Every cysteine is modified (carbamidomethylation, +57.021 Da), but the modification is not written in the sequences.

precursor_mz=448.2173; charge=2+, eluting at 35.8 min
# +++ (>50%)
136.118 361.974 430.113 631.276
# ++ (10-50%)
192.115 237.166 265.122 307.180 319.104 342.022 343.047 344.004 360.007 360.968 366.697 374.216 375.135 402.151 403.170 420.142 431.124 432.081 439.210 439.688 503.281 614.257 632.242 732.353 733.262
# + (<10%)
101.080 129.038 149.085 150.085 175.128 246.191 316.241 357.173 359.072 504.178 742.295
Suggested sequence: YTQEQAR - highly likely, 90%
Formula: C37H58N12O14
Theoretical neutral mass: 894.4195 Da
Precursor mass error: +0.6 ppm
Share of listed intensity explained: 12%
Cleavages seen: 3 of 6
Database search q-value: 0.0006
Matched peaks:
374.216	y3
732.353	y6
366.697	y6(2+)
265.122	b2
439.210	prec-H2O(2+)
439.688	prec-NH3(2+)

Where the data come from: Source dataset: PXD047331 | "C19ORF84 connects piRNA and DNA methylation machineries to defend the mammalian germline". Organism(s): Mus musculus. For digestion, trypsin was used. MS instrument: Orbitrap Fusion Lumos | fragmentation: HCD.